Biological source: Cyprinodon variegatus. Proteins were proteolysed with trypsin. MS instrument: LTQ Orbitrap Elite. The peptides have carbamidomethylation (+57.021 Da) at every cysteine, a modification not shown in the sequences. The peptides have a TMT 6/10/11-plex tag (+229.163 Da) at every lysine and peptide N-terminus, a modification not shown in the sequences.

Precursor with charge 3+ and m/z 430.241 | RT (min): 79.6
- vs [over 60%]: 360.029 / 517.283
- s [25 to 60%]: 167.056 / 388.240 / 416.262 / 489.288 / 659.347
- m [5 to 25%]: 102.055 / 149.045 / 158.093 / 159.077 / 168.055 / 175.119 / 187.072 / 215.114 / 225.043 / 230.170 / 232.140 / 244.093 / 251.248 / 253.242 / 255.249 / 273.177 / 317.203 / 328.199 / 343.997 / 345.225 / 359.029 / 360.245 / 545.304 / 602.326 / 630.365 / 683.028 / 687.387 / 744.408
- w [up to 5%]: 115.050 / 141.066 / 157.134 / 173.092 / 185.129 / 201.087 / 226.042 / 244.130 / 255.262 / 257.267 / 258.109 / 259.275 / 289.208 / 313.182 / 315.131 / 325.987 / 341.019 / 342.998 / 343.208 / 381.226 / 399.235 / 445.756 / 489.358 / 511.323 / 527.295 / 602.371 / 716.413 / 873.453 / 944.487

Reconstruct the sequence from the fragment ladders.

With a charge of 3+, the precursor at m/z 430.241 amounts to 1287.701 Da as a neutral molecule.

Stepping through the y ions from the C-terminus, beginning from water plus a proton (19.018):
y1 175.119: +156.101 = R
y2 232.140: +57.021 = G
y3 345.225: +113.085 = L/I
y4 416.262: +71.037 = A
y5 545.304: +129.042 = E
y6 602.326: +57.022 = G
y7 659.347: +57.021 = G
Subtract the last y ion from the whole peptide (MH+): 629.36 = an unassigned stretch

b ladder (N-terminus first), start = proton (1.007):
b1 317.203: +316.196 = S with the terminal +229.16
b2 388.240: +71.037 = A
b3 517.283: +129.043 = E
b4 630.365: +113.082 = L/I
b5 687.387: +57.022 = G
b6 744.408: +57.021 = G
b7 873.453: +129.045 = E
b8 944.487: +71.034 = A
From: last b ion; to: whole peptide (MH+ - H2O); difference: 326.21 = an unassigned stretch

The peptide in the match is SAEIGGEALGR, at 1287.699 Da by calculation. The mass differences alone cannot distinguish L from I.

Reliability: 99%
Marked peaks: y1 (175.119), y2 (232.140), y3 (345.225), y4 (416.262), y5 (545.304), y6 (602.326), y7 (659.347), b1 (317.203), b2 (388.240), b3 (517.283), b4 (630.365), b5 (687.387), b6 (744.408), b7 (873.453), b8 (944.487), y1-NH3 (158.093), y2-NH3 (215.114), y3-NH3 (328.199), y4-NH3 (399.235), y5-H2O (527.295), a1 (289.208), a2 (360.245), a3 (489.288), a4 (602.371), a6 (716.413), int. GG (115.050), int. AL-CO (157.134), int. GE-CO (159.077), int. AE-CO (173.092), int. AL (185.129), int. GE (187.072), int. AE (201.087), int. GGE (244.093), int. GEA (258.109), int. GGEA (315.131), imm(E) (102.055), tag ion (230.170)